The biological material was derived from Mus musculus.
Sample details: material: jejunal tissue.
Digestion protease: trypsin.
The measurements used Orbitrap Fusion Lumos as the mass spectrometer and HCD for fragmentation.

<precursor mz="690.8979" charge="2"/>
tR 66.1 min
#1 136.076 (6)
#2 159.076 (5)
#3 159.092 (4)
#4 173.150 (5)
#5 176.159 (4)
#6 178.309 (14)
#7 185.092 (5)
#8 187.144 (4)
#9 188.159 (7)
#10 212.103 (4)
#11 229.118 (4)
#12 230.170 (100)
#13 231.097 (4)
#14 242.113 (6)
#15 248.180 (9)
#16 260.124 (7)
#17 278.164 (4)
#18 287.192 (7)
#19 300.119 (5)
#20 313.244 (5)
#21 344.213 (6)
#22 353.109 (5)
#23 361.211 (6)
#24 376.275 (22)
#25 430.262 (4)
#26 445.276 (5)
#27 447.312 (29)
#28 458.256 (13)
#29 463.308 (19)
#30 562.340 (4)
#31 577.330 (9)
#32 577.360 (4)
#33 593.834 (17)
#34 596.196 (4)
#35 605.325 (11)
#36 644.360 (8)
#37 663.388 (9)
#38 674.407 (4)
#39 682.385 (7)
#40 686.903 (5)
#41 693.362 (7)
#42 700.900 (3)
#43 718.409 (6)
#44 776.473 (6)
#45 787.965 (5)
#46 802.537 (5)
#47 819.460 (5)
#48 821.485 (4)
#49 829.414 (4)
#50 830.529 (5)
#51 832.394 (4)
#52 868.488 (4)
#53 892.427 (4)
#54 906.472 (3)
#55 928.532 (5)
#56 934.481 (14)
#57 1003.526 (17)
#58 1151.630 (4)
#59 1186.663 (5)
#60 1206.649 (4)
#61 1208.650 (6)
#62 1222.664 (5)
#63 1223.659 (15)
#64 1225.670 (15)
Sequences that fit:
1. (+229.16)-NNFLTDAK(+229.16), 99%
Molecular formula: C56[13C]8H103N13[15N]2O18 | Calculated mass: 1379.7815 Da | Intensity explained: 44% | Cleavages seen: 7 of 7 | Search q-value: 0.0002 | Source protein: Serrate RNA effector molecule homolog (Srrt, Q99MR6) | Protein positions: 750-757 | Protein's organism: Mus musculus | Neutral mass: 1379.781 Da
Labelled peaks: 376.275 y1 | 447.312 y2 | 562.340 y3 | 663.388 y4 | 776.473 y5 | 344.213 b1 | 458.256 b2 | 605.325 b3 | 718.409 b4 | 819.460 b5 | 934.481 b6 | 430.262 a2 | 577.330 a3 | 682.385 prec-NH3^2 | 230.170 cleaved tag